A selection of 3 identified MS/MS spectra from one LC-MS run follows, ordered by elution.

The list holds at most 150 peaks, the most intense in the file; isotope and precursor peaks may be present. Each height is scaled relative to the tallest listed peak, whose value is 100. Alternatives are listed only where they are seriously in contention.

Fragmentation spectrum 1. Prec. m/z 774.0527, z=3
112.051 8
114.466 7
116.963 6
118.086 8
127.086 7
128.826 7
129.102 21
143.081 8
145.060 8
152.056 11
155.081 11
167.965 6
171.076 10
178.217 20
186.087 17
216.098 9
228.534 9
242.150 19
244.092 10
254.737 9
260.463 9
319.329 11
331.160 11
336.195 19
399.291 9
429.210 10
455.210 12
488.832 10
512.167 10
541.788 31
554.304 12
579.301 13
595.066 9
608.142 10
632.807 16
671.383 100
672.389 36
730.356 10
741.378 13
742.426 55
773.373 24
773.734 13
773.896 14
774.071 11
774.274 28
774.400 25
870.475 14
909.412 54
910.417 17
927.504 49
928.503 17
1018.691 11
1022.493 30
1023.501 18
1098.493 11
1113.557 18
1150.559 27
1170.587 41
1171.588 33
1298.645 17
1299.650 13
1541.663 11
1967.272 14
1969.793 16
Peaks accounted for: 118.086 is y1, 671.383 is y6, 336.195 is y6²⁺, 742.426 is y7, 870.475 is y8, 927.504 is y9, 1113.557 is y11, 1170.587 is y12, 1298.645 is y13, 909.412 is b8, 455.210 is b8²⁺, 1022.493 is b9, 1150.559 is b10, 632.807 is b12²⁺, 186.087 is internal QG, 242.150 is internal LQ, 244.092 is internal GGE, 554.304 is internal PTRQA, 672.389 is y6 isotope, 910.417 is b8 isotope, 928.503 is y9 isotope, 1023.501 is b9 isotope, 1171.588 is y12 isotope, 1299.650 is y13 isotope
Best match: KEAYM(ox)GNVLQGGEGQAPTRQAV
Est. probability: 0.90
PTMs: oxidation on M5
Calculated mass: 2319.1277 Da
Protein's organism: Homo sapiens
Neutral mass: 2319.136 Da

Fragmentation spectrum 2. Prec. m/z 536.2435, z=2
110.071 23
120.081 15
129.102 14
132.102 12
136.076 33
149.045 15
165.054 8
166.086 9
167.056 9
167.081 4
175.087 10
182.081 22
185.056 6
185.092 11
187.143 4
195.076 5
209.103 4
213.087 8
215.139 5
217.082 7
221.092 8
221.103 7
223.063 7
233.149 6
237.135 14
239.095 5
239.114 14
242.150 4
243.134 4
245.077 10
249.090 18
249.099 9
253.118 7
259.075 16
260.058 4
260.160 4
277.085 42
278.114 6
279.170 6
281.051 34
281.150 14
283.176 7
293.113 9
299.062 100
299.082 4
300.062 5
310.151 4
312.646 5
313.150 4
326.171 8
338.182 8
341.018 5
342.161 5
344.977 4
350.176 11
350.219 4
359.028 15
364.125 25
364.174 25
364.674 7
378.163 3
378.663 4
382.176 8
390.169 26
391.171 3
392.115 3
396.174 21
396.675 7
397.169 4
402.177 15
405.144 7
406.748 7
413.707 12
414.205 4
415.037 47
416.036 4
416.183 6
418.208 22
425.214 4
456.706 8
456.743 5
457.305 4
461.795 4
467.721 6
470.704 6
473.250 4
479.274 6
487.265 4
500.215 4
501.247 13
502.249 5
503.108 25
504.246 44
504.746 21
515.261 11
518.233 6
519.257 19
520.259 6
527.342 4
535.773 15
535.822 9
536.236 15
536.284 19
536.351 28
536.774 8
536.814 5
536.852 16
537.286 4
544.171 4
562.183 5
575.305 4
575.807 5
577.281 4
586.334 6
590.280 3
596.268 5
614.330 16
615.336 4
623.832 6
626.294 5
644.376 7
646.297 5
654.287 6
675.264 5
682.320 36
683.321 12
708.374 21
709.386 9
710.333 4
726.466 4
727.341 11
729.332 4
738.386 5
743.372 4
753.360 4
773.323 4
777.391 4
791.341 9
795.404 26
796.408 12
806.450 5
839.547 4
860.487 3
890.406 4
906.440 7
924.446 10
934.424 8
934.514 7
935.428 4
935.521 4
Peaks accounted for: 182.081 is y1, 281.150 is y2, 418.208 is y3, 519.257 is y4, 682.320 is y5, 795.404 is y6, 924.446 is y7, 277.085 is b2, 390.169 is b3, 791.341 is b6, 396.174 is b6²⁺, 890.406 is b7, 501.247 is y4-H2O, 777.391 is y6-H2O, 906.440 is y7-H2O, 213.087 is b2-CH4SO, 259.075 is b2-H2O, 326.171 is b3-CH4SO, 590.280 is b5-CH4SO, 727.341 is b6-CH4SO, 773.323 is b6-H2O, 249.090 is a2, 504.246 is precursor-CH4SO²⁺, 338.182 is internal THV, 402.177 is internal YTH, 515.261 is internal LYTH, 110.071 is Imm-H, 136.076 is Imm-Y, 391.171 is b3 isotope, 396.675 is b6²⁺ isotope, 502.249 is y4-H2O isotope, 504.746 is precursor-CH4SO²⁺ isotope, 520.259 is y4 isotope, 683.321 is y5 isotope, 796.408 is y6 isotope
Best match: M(ox)ELYTHVY
Est. probability: 0.99
PTMs: oxidation on M1
Calculated mass: 1070.4743 Da
Protein's organism: Homo sapiens
Neutral mass: 1070.472 Da

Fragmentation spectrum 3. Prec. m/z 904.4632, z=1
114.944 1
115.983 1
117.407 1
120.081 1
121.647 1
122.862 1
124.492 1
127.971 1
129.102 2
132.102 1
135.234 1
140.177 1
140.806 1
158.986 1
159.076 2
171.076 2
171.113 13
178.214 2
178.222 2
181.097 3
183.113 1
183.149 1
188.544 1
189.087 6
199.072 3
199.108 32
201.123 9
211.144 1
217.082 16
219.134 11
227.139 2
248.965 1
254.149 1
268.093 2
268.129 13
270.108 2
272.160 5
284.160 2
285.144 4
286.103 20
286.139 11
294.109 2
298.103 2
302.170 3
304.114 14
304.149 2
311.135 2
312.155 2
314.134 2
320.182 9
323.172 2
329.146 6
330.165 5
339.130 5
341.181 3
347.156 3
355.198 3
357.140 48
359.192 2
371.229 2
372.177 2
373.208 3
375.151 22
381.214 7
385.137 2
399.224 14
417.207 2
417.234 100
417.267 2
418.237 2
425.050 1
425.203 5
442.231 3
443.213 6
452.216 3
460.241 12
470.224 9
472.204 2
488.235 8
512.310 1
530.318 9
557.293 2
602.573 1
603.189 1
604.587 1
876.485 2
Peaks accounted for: 132.102 is y1, 219.134 is y2, 320.182 is y3, 417.234 is y4, 530.318 is y5, 217.082 is b2, 304.114 is b3, 375.151 is b4, 488.235 is b5, 201.123 is y2-H2O, 302.170 is y3-H2O, 399.224 is y4-H2O, 512.310 is y5-H2O, 357.140 is b4-H2O, 470.224 is b5-H2O, 189.087 is a2, 347.156 is a4, 460.241 is a5, 159.076 is internal SA, 171.113 is internal PT-CO, 181.097 is internal PT-H2O, 183.149 is internal LP-CO, 199.108 is internal PT, 211.144 is internal LP, 254.149 is internal SAL-H2O, 268.129 is internal PTS-H2O, 272.160 is internal SAL, 286.139 is internal PTS, 418.237 is y4 isotope
Best match: SESALPTSL
Est. probability: 0.99
PTMs: none
Calculated mass: 903.4549 Da
Protein's organism: Homo sapiens
Neutral mass: 903.456 Da

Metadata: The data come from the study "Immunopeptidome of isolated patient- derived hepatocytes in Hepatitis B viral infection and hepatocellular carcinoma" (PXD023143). Organism: Homo sapiens. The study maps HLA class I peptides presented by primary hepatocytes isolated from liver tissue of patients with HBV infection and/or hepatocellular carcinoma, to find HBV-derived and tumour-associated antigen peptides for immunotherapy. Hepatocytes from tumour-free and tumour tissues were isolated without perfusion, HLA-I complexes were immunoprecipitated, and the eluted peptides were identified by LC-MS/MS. The workflow contained no protease digestion step. Mass spectrometer: Orbitrap Fusion Lumos. Fragmentation method: HCD.